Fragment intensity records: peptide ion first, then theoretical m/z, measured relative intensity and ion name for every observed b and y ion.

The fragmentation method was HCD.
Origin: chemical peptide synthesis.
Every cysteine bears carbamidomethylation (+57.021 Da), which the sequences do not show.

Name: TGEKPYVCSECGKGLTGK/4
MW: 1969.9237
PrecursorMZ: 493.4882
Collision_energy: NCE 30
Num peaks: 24
147.113 29 y1
159.076 35 b2
204.134 15 y2
288.119 11 b3
305.182 8 y3
399.518 15 y11^3+
410.721 27 y8^2+
416.214 8 b4
475.287 9 y5
518.758 50 y10^2+
519.246 39 y14^3+
561.945 21 y15^3+
598.774 96 y11^2+
604.959 10 y16^3+
623.966 84 y17^3+
648.308 32 y12^2+
660.404 9 y7
676.330 54 b6
775.398 25 b7
778.366 100 y14^2+
820.435 18 y8
949.477 8 y9
1036.509 10 y10
1196.540 8 y11

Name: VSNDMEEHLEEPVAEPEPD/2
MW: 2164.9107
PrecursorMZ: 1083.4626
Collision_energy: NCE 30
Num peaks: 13
134.045 2 y1
231.098 100 y2
360.140 2 y3
457.193 20 y4
705.796 2 b12^2+
853.394 4 y8
942.362 8 b8
1055.446 8 b9
1184.489 8 b10
1313.531 20 b11
1509.653 7 b13
1580.690 3 b14
1709.732 7 b15

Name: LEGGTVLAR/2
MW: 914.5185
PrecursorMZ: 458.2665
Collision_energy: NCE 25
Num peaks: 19
175.119 2 y1
229.658 1 y4^2+
243.134 36 b2
246.156 3 y2
280.182 1 y5^2+
300.155 2 b3
308.692 1 y6^2+
357.177 1 b4
359.240 5 y3
401.725 1 y8^2+
458.225 1 b5
458.309 6 y4
557.293 1 b6
559.356 3 y5
616.378 5 y6
670.377 1 b7
673.399 100 y7
741.414 1 b8
802.442 19 y8

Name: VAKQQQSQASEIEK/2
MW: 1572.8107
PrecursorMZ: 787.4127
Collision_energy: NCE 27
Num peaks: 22
147.113 11 y1
276.155 21 y2
299.208 8 b3
389.239 16 y3
427.266 26 b4
518.282 6 y4
555.325 7 b5
605.314 19 y5
676.351 12 y6
683.383 18 b6
702.360 100 y12^2+
714.360 8 b13^2+
737.878 33 y13^2+
804.410 7 y7
891.442 30 y8
969.511 8 b9
1019.500 21 y9
1147.559 31 y10
1185.586 16 b11
1275.618 47 y11
1298.670 13 b12
1427.713 9 b13

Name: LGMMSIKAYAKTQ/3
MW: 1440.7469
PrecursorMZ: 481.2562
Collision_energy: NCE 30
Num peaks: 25
147.076 31 y1
171.113 19 b2
248.124 36 y2
302.153 6 b3
305.663 1 y5^2+
341.182 1 y6^2+
376.219 12 y3
405.229 13 y7^2+
447.256 15 y4
461.771 4 y8^2+
505.287 23 y9^2+
520.226 3 b5
570.808 33 y10^2+
597.822 1 b11^2+
610.320 15 y5
633.310 1 b6
636.328 23 y11^2+
664.839 100 y12^2+
681.357 24 y6
809.452 19 y7
832.442 1 b8
922.536 3 y8
995.505 1 b9
1009.568 5 y9
1140.608 2 y10

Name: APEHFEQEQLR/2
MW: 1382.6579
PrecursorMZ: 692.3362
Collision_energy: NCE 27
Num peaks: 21
169.097 9 b2
175.119 16 y1
288.203 4 y2
298.140 7 b3
416.262 8 y3
435.199 18 b4
543.770 100 y8^2+
545.304 5 y4
582.267 14 b5
608.291 23 y9^2+
656.818 66 y10^2+
673.363 16 y5
711.310 7 b6
802.405 36 y6
839.368 5 b7
949.474 59 y7
968.411 8 b8
1086.533 24 y8
1096.469 4 b9
1209.553 4 b10
1215.575 15 y9

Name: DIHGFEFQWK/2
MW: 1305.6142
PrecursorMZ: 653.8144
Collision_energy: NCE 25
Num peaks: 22
147.113 6 y1
229.118 1 b2
333.192 13 y2
350.158 1 b6^2+
366.177 28 b3
423.199 6 b4
423.693 1 b7^2+
461.251 2 y3
487.722 1 b8^2+
539.759 100 y8^2+
570.267 3 b5
580.762 1 b9^2+
596.301 14 y9^2+
608.319 4 y4
699.310 3 b6
737.362 3 y5
846.378 2 b7
884.430 4 y6
941.452 23 y7
974.437 6 b8
1078.510 3 y8
1160.516 2 b9

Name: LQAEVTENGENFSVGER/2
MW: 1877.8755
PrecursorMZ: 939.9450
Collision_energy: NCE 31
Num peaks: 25
175.119 15 y1
242.150 100 b2
304.162 2 y2
313.187 48 b3
361.183 44 y3
442.230 38 b4
460.251 15 y4
541.298 12 b5
547.283 33 y5
619.276 1 y11^2+
642.346 5 b6
669.800 2 y12^2+
694.352 18 y6
719.334 2 y13^2+
771.388 4 b7
808.395 31 y7
937.437 12 y8
994.459 52 y9
1108.502 65 y10
1237.544 44 y11
1338.592 97 y12
1419.639 1 b13
1437.661 32 y13
1566.703 8 y14
1637.740 17 y15

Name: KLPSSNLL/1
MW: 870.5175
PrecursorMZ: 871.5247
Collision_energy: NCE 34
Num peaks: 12
242.186 4 b2
245.186 6 y2
339.239 2 b3
359.229 2 y3
426.271 3 b4
446.261 3 y4
513.303 2 b5
533.293 2 y5
627.346 5 b6
630.346 100 y6
740.430 10 b7
743.430 11 y7

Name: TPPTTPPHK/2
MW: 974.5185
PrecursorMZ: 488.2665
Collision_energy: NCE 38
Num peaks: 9
147.113 32 y1
199.108 34 b2
381.224 18 y3
389.216 20 y7^2+
437.743 32 y8^2+
478.277 100 y4
579.325 16 y5
680.373 17 y6
777.425 92 y7

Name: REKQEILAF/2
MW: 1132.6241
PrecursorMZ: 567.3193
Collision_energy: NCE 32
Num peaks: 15
166.086 63 y1
237.123 55 y2
271.656 3 b4^2+
286.151 10 b2
336.177 22 b5^2+
350.207 6 y3
392.719 87 b6^2+
414.246 100 b3
449.261 36 b7^2+
484.780 24 b8^2+
542.305 19 b4
671.347 73 b5
784.431 93 b6
897.515 52 b7
968.552 16 b8